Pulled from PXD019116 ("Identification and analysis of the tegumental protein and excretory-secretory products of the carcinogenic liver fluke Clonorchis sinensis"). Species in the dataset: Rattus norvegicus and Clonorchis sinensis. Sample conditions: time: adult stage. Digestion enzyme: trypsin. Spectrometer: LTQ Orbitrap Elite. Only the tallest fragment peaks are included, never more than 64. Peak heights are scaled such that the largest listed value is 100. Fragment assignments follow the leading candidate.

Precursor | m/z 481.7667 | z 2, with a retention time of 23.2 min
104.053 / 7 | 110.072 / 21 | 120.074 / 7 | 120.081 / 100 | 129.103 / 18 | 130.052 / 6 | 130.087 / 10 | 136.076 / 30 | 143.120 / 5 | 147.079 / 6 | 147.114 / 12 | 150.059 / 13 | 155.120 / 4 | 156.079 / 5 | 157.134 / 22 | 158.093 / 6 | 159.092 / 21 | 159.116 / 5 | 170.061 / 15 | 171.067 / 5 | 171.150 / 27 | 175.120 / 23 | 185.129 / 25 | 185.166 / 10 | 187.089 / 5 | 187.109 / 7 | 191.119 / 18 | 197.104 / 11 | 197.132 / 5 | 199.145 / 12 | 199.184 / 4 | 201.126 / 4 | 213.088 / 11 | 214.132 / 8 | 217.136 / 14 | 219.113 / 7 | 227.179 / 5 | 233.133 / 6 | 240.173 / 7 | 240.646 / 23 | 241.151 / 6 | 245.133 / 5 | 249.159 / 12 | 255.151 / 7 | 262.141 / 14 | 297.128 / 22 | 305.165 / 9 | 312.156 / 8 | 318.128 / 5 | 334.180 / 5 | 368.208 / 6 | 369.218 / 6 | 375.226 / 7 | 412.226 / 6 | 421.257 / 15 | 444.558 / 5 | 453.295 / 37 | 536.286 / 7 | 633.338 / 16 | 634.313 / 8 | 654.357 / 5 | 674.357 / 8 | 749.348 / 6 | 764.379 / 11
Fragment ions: 104.053 is immonium M | 120.081 is immonium F | 158.093 is y1-NH3+ | 171.150 is a2+ | 175.120 is y1+ | 199.145 is b2+ | 305.165 is y2-NH3+ | 312.156 is internal-PDV | 421.257 is y3+ | 536.286 is y4+ | 633.338 is y5+ | 764.379 is y6+
Call: VVMPDVFR
Match probability: 98%
Formula: C44H71N11O11S | Calculated monoisotopic mass: 961.5055 Da | Neutral mass: 961.519 Da